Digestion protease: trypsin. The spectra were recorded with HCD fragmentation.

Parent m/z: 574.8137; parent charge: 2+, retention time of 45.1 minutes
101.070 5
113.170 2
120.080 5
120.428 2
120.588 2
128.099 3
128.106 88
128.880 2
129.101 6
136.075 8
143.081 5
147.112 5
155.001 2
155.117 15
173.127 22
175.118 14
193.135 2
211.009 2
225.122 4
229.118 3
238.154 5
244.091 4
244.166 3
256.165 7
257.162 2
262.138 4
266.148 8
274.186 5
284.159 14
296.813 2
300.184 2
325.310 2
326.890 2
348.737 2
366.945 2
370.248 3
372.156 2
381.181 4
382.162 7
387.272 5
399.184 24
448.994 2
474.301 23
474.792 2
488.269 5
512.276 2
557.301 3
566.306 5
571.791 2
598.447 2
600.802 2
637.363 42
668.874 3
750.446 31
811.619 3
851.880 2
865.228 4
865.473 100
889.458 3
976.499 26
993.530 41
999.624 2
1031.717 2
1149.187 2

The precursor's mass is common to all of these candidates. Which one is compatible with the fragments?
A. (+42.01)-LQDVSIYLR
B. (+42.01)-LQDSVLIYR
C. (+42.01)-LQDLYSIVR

The answer is C. Count the b and y ions that match: 6 for A, 6 for B and 10 for C.

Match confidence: almost certain
Identified fragments: immonium Q = 101.070, a1 = 128.106, immonium Y = 136.075, y1 = 175.118, DL internal = 229.118, QD internal = 244.091, a2 = 256.165, y2-17 = 257.162, b2-18 = 266.148, y2 = 274.186, b2 = 284.159, b3-17 = 382.162, y3 = 387.272, b3 = 399.184, y4 = 474.301, p-17^2 = 566.306, y5 = 637.363, y6 = 750.446, y7 = 865.473, y8-17 = 976.499, y8 = 993.530